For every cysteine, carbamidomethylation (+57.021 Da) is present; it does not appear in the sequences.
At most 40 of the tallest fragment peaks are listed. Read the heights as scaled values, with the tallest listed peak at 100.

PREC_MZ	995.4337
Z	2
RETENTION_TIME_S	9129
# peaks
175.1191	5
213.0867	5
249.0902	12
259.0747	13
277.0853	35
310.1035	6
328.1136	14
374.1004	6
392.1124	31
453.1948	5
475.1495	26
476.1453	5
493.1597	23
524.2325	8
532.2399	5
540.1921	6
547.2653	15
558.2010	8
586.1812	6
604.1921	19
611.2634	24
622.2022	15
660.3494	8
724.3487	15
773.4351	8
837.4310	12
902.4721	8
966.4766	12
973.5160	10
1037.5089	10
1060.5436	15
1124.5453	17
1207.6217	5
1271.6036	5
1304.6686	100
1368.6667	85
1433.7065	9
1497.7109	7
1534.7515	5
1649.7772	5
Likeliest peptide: M(+15.99)EDTEPFSAELLSAMM(+15.99)R (55%) or M(+15.99)EDTEPFSAELLSAM(+15.99)MR (40%)
From protein: Guanine nucleotide-binding protein G(o) subunit alpha (Gnao1, P18872)
Species: Mus musculus
Neutral mass: 1988.853 Da
Explained peaks, assuming the first: 175.1191 = y1, 213.0867 = b2-CH4SO, 249.0902 = a2, 259.0747 = b2-H2O, 277.0853 = b2, 328.1136 = b3-CH4SO, 374.1004 = b3-H2O, 392.1124 = b3, 453.1948 = y3, 475.1495 = b4-H2O, 493.1597 = b4, 524.2325 = y4, 532.2399 = internal-PFSAE, 547.2653 = y5-CH4SO, 558.2010 = b5-CH4SO, 604.1921 = b5-H2O, 611.2634 = y5, 622.2022 = b5, 660.3494 = y6-CH4SO, 724.3487 = y6, 773.4351 = y7-CH4SO, 837.4310 = y7, 902.4721 = y8-CH4SO, 966.4766 = y8, 973.5160 = y9-CH4SO, 1037.5089 = y9, 1060.5436 = y10-CH4SO, 1124.5453 = y10, 1207.6217 = y11-CH4SO, 1271.6036 = y11, 1304.6686 = y12-CH4SO, 1368.6667 = y12, 1433.7065 = y13-CH4SO, 1497.7109 = y13, 1534.7515 = y14-CH4SO, 1649.7772 = y15-CH4SO

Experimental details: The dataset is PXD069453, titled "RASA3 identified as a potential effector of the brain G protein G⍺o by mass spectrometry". Sample source (organism): Mus musculus. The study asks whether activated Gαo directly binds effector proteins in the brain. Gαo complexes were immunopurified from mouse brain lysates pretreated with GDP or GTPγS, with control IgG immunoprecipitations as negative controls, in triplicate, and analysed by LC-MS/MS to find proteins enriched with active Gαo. Conditions of this sample: material: whole brain lysate immunoprecipitate; treatment: anti-Gαo IP, GDP; dose: 100 µM nucleotide; extract: gel plug in-gel tryptic digest. The peptides come from proteins digested with trypsin. Recorded on Q Exactive Plus.